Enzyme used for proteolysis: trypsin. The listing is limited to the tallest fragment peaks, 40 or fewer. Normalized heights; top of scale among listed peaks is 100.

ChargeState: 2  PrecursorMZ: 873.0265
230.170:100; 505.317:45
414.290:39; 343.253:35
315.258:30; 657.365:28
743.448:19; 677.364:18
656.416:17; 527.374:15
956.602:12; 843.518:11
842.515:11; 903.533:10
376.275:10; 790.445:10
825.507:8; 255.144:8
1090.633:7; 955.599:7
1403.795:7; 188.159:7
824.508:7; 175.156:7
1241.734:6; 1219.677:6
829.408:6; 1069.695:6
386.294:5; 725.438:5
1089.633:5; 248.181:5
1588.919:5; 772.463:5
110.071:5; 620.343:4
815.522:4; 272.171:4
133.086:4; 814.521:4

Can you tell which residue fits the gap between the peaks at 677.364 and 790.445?
gap=113.081; residue=leucine or isoleucine (L/I); residue mass=113.084

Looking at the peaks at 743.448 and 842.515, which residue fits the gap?
The spacing comes out at 99.067. That corresponds to valine (V), residue mass 99.068.

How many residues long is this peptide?
12 amino acid residues.

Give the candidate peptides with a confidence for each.
(tmt)-IALESVLLGDK(tmt)E
Confidence in the match: confident, 99%

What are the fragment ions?
ion	m/z
tag ion	230.170
a1	315.258
b1	343.253
a2	386.294
b2	414.290
y2	505.317
b3	527.374
y3	620.343
b4	656.416
y4	677.364
b5-H2O	725.438
b5	743.448
y5	790.445
a6	814.521
a6 isotope	815.522
b6-H2O	824.508
b6	842.515
b6 isotope	843.518
y6	903.533
b7	955.599
y8	1089.633

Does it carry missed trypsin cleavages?
1, on the C-terminal side of K11.